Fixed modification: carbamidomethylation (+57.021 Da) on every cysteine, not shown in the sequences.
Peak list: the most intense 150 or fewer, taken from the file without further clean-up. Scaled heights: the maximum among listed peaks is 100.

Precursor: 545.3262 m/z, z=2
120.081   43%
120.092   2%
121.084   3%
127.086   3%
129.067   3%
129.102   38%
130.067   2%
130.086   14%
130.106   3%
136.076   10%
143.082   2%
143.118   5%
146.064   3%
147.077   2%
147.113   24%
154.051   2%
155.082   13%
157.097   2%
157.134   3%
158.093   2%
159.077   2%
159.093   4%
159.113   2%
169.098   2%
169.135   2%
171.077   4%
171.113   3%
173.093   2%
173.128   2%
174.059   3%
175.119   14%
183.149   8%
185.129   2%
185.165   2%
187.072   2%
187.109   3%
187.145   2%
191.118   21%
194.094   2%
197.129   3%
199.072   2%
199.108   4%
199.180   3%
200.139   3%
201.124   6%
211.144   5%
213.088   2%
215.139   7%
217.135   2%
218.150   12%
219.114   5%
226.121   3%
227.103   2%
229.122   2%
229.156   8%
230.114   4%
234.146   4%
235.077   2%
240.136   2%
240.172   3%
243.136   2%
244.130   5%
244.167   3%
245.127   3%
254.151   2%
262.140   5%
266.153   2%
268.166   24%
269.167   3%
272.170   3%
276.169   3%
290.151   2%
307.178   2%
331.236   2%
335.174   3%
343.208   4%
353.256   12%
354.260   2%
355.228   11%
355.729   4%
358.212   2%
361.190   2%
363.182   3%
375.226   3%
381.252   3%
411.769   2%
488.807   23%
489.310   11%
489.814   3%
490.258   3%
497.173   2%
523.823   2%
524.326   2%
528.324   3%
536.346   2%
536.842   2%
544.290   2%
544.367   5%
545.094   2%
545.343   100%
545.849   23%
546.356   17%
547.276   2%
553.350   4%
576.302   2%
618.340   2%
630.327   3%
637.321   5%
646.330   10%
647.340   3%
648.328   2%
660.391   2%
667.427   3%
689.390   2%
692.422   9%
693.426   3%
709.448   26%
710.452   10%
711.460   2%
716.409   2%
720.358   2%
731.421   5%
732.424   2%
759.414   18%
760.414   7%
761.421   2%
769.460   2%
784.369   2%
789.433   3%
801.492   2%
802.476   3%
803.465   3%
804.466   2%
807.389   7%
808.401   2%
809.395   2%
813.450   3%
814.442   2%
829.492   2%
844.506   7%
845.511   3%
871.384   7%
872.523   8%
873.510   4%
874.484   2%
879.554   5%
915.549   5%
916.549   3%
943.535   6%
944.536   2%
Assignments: 129.102 y1-H2O, 130.086 y1-NH3, 130.106 y1-H2O isotope, 136.076 immonium Y, 147.113 y1, 200.139 y2-H2O, 201.124 y2-NH3, 218.150 y2, 331.236 y3, 618.340 a5, 646.330 b5, 731.421 a6, 732.424 a6 isotope, 759.414 b6, 760.414 b6 isotope, 761.421 b6 2nd isotope, 943.535 b8, 944.536 b8 isotope
Matches:
1. [Carbamyl]-YRPSVLLAK [75%]
Observed mass: 1088.638 Da

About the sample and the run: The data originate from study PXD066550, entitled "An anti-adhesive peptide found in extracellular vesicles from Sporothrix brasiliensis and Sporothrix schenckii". The analysed material came from Sporothrix sp. Digested with trypsin. The measurements used Orbitrap Exploris 480 as the mass spectrometer and HCD for fragmentation.